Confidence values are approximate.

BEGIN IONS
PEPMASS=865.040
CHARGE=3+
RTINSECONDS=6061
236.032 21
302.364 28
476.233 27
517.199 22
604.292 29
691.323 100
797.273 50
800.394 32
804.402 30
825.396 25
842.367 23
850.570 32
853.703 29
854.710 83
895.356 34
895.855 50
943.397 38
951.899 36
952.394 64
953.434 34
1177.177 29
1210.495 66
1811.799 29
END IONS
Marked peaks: 476.233 y3, 604.292 y4, 691.323 y5, 804.402 y6, 953.434 y16++
Candidate peptides:
  EEENADSDDEGELQDLLSQDWR (0.60)
Precursor neutral mass: 2592.098 Da

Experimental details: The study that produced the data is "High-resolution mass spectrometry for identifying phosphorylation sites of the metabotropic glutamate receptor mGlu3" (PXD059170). Species of origin: Homo sapiens. Purified complex denatured in urea, reduced, alkylated, Trypsin/Lys-C digested (EasyPep kit), Fe-NTA phosphopeptide enrichment; nanoLC C18 reverse phase on Orbitrap Fusion, CID fragmentation, data-dependent acquisition. Sample conditions: strain: HEK293F; material: purified mGlu3-beta-arrestin1-scFv30 protein complex; genotype: co-expression of FLAG-mGlu3, beta-arrestin1-scFv30 and GRK2; medium: SMM293-TII expression medium; time: 48 h post-transfection; extract: Fe-NTA phosphopeptide enrichment of tryptic digest. Protein digestion was performed with trypsin. Fragmentation: CID; instrument: Orbitrap Fusion.